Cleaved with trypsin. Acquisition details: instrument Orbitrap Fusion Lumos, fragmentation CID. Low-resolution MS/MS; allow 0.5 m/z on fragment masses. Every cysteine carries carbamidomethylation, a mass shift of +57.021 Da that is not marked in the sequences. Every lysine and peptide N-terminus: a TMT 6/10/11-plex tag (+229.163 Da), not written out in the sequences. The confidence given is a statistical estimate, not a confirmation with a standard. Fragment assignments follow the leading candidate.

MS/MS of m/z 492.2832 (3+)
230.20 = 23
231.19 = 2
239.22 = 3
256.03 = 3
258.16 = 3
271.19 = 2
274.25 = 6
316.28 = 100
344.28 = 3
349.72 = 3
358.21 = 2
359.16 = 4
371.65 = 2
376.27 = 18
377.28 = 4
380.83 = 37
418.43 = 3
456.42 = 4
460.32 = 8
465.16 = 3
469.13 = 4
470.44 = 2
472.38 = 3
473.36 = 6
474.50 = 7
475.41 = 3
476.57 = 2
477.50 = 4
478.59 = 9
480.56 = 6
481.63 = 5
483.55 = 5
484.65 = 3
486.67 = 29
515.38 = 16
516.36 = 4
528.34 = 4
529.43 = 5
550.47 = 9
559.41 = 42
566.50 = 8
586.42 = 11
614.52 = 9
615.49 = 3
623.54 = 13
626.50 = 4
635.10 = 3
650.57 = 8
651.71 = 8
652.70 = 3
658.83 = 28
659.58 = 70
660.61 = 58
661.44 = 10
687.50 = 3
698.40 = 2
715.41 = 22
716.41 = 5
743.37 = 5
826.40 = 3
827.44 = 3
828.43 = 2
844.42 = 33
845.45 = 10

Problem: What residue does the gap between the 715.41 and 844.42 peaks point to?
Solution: Difference 129.01, in line with glutamate (E) (residue mass 129.04).

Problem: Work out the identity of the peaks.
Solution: y1 +K = 376.27; y4^2 +EVR = 380.83; y8^2 = 566.50; b1 +N = 344.28; b4 +GNA = 586.42; b5 +E = 715.41; b6 +E = 844.42; b8^2 +VR = 550.47; y3-17 = 614.52; a1 = 316.28; b3 or y2-17 = 515.38; precursor-18^3 = 486.67; y1 M+1 = 377.28; y3-17 M+1 = 615.49; b5 M+1 = 716.41; b6 M+1 = 845.45

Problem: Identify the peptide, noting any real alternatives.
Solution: NGNAEEVRK (99%)

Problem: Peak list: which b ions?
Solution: b1, b4, b5, b6 and b8.

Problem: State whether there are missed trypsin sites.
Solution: After R8; 1 in total.

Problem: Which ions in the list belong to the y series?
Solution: y1, y4 and y8.

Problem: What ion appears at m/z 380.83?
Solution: m/z 380.83 is due to y4^2, that is, the last 4 residues (EVRK), charge 2+.